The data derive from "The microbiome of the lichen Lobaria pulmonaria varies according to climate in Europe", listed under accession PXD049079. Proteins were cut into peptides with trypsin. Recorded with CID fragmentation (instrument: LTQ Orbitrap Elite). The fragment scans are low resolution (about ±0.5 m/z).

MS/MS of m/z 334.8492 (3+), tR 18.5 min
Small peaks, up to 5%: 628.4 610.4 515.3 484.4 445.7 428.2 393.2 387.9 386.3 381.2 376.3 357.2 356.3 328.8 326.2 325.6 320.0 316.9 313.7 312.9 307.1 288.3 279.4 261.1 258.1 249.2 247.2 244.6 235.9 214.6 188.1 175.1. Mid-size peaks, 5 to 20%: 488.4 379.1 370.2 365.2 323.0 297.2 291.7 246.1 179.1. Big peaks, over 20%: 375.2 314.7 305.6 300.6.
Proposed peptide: GRVDSLEAR, 99%
Modified residues: none
Molecular formula: C40H71N15O15
Calculated monoisotopic mass: 1001.5254 Da
Error: +0.4 ppm
Bonds covered: 4 of 8
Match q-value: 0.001
Observed mass: 1001.526 Da
Residues whose order the peaks leave open: G1-D4, A8-R9
Fragment matches: y2 +AR at 246.1, y3 +E at 375.2, y4 +L at 488.4, b4 at 428.2, b5 +S at 515.3, b6 +L at 628.4, b6 2+ at 314.7, b7 2+ +E at 379.1, b6-H2O at 610.4, b6-H2O 2+ at 305.6, b7-H2O 2+ at 370.2, y3 isotope at 376.3